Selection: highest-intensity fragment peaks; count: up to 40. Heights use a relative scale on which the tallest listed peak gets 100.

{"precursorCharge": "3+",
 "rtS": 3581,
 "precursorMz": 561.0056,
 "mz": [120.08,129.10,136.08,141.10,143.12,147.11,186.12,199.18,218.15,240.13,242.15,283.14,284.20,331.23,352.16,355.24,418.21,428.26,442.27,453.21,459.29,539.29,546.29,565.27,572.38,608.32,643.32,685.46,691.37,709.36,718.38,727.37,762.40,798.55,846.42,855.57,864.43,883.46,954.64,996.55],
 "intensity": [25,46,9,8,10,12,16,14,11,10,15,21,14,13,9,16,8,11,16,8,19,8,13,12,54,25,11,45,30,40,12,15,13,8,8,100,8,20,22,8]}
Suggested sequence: [+57.0215]-KAPGQSTVGLLIQLAK (confidence 0.65); K[+57.0215]APGQSTVGLLIQLAK (confidence 0.25)
These differ only in where the modification sits.
Protein: Mitochondrial thiamine pyrophosphate carrier 1 (MIR1, Q5AP79)
Ion assignments (top candidate): 147.11: y(1), 218.15: y(2), 331.23: y(3), 459.29: y(4), 572.38: y(5), 685.46: y(6), 798.55: y(7), 855.57: y(8), 954.64: y(9), 186.12: b(1), 539.29: b(5), 727.37: b(7), 883.46: b(9), 996.55: b(10), 129.10: y(1)-H2O, 442.27: y(4)-NH3, 240.13: b(2)-NH3, 120.08: b(2)-H2O²⁺, 608.32: b(6)-H2O, 709.36: b(7)-H2O, 242.15: IQ internal, 283.14: PGQ internal, 284.20: GLL internal, 355.24: LIQ internal

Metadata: Organism: Candida albicans. Experimental condition: strain: T0; genotype: wild type; material: cells; medium: YPD; time: exponential phase (OD 1.0-1.5). Proteolytic enzyme: trypsin. The data come from Q Exactive.